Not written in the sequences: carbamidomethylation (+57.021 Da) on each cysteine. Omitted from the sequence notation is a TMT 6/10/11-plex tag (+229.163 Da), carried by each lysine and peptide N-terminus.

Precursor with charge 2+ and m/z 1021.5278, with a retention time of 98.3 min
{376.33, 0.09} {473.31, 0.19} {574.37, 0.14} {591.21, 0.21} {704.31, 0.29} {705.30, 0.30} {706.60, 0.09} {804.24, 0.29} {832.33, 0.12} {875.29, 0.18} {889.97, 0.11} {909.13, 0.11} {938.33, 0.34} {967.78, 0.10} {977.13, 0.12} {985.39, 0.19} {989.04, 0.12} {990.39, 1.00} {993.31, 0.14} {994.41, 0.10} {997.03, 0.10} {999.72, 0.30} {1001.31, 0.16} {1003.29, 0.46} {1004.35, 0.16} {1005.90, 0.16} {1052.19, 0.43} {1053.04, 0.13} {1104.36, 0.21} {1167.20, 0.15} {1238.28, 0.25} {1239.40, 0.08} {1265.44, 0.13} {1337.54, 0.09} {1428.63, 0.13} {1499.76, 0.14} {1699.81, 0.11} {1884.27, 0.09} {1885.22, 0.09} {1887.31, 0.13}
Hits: {"LCAMVADNPSYNTK": "99%"}
PTMs: only the fixed ones
Monoisotopic mass: 2041.0378 Da
Error: +1.6 ppm
Explained intensity: 52%
Taxon: Homo sapiens
Precursor neutral mass: 2041.041 Da
Order not shown by the fragments: C2-M4, P9-Y11, N12-T13
Peak identities:
{376.33, 0.09}(y1) {473.31, 0.19}(unknown) {574.37, 0.14}(b3 or y3-NH3) {591.21, 0.21}(y3) {704.31, 0.29}(unknown) {705.30, 0.30}(b4) {706.60, 0.09}(unknown) {804.24, 0.29}(b5) {832.33, 0.12}(unknown) {875.29, 0.18}(b6) {889.97, 0.11}(unknown) {909.13, 0.11}(unknown) {938.33, 0.34}(y6) {967.78, 0.10}(unknown) {977.13, 0.12}(unknown) {985.39, 0.19}(unknown) {989.04, 0.12}(unknown) {990.39, 1.00}(b7) {993.31, 0.14}(unknown) {994.41, 0.10}(unknown) {997.03, 0.10}(unknown) {999.72, 0.30}(unknown) {1001.31, 0.16}(unknown) {1003.29, 0.46}(unknown) {1004.35, 0.16}(unknown) {1005.90, 0.16}(unknown) {1052.19, 0.43}(y7) {1053.04, 0.13}(y7+i) {1104.36, 0.21}(b8) {1167.20, 0.15}(y8) {1238.28, 0.25}(y9) {1239.40, 0.08}(y9+i) {1265.44, 0.13}(unknown) {1337.54, 0.09}(y10) {1428.63, 0.13}(unknown) {1499.76, 0.14}(unknown) {1699.81, 0.11}(y13) {1884.27, 0.09}(unknown) {1885.22, 0.09}(unknown) {1887.31, 0.13}(unknown)

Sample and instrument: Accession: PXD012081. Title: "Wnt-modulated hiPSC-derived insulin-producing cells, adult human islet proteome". Organism: Homo sapiens. The sample: run type: fraction series; material: hiPSC-derived pancreatic endocrine cells and adult pancreatic islets (mixed in TMT pool); extract: basic pH reversed-phase peptide fraction. Proteolytic enzyme: trypsin. Tandem mass spectra were obtained on Orbitrap Fusion by means of CID fragmentation. The fragment scans are low resolution (about ±0.5 m/z).